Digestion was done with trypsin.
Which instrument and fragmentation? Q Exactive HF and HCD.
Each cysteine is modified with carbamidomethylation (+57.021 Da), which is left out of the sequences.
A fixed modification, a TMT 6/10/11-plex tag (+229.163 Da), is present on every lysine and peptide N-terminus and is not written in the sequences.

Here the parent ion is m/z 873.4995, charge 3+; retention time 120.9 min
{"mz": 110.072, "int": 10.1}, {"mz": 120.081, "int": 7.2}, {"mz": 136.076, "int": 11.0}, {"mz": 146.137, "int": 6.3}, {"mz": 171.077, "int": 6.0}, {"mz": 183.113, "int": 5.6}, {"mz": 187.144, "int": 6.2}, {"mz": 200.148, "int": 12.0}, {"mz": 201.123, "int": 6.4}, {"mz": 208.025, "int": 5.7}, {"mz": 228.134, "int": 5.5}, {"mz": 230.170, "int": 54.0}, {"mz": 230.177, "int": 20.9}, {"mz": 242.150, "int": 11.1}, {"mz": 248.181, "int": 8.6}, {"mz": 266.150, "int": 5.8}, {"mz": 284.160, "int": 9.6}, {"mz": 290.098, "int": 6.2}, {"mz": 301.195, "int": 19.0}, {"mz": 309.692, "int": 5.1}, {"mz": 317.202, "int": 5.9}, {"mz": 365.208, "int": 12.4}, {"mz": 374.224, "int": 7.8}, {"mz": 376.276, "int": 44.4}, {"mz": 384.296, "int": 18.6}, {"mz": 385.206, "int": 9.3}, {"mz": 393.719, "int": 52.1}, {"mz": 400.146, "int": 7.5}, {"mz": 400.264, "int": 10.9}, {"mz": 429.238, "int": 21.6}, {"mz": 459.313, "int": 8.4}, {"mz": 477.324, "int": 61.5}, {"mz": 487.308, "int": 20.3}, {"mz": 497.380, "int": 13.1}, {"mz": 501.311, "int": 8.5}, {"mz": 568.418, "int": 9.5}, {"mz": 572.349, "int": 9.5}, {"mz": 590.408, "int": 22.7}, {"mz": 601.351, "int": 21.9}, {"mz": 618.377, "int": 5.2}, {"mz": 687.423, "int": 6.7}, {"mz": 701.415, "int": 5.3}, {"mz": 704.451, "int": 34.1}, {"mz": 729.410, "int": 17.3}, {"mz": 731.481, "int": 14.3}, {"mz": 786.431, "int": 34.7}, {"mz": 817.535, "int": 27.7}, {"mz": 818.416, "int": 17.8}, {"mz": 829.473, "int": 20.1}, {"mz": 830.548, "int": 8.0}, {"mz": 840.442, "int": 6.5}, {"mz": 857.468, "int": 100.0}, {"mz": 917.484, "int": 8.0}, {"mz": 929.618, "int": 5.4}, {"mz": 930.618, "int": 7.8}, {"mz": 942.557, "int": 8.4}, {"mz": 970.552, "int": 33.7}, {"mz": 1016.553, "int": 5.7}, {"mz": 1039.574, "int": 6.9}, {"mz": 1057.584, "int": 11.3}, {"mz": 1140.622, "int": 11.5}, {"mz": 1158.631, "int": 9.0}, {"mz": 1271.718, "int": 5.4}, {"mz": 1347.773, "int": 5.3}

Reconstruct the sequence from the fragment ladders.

Precursor m/z 873.4995, charge 3+, neutral mass 2617.477 Da.

Take water plus a proton (19.018) as the start and read the y series from the C-terminus:
y1 376.276: +357.258 = K(+229.16)
y2 477.324: +101.048 = T
y3 590.408: +113.084 = L/I
y4 704.451: +114.043 = N
y5 817.535: +113.084 = L/I
y6 930.618: +113.083 = L/I
y ion 1347.773: +417.155 = a gap, left open
Subtract the last y ion from the whole peptide (MH+): 1270.71 = a gap, left open

b-ion series, N-terminus onward, starting at 1.007 (a proton):
b1 317.202: +316.195 = S with the terminal +229.16
b2 374.224: +57.022 = G
b3 487.308: +113.084 = L/I
b4 601.351: +114.043 = N
b5 729.410: +128.059 = Q
b6 786.431: +57.021 = G
b7 857.468: +71.037 = A
b8 970.552: +113.084 = L/I
b9 1057.584: +87.032 = S
b10 1158.631: +101.047 = T
b11 1271.718: +113.087 = L/I

Putting the steps together: SGLNQGALSTL[gap 417.155]LLNLTK. This is not a full sequence. Read L as L or I.

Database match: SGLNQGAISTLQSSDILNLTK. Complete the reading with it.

417.155: QSSD, 417.150 by calculation
Peptide mass: 2617.469 Da (calculated).

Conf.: secure, 99%
Ion assignments: 183.113 (internal IS-H2O), 201.123 (internal IS), 228.134 (internal LN), 230.170 (intact tag), 242.150 (internal LQ), 290.098 (internal SSD), 317.202 (b1), 374.224 (b2), 376.276 (y1), 400.264 (y5-H2O++), 429.238 (internal SDIL), 459.313 (a3), 477.324 (y2), 487.308 (b3), 590.408 (y3), 601.351 (b4), 687.423 (y4-NH3), 701.415 (a5), 704.451 (y4), 729.410 (b5), 786.431 (b6), 817.535 (y5), 829.473 (a7), 840.442 (b7-NH3), 857.468 (b7), 930.618 (y6), 942.557 (a8), 970.552 (b8), 1039.574 (b9-H2O), 1057.584 (b9), 1140.622 (b10-H2O), 1158.631 (b10), 1271.718 (b11), 1347.773 (y10)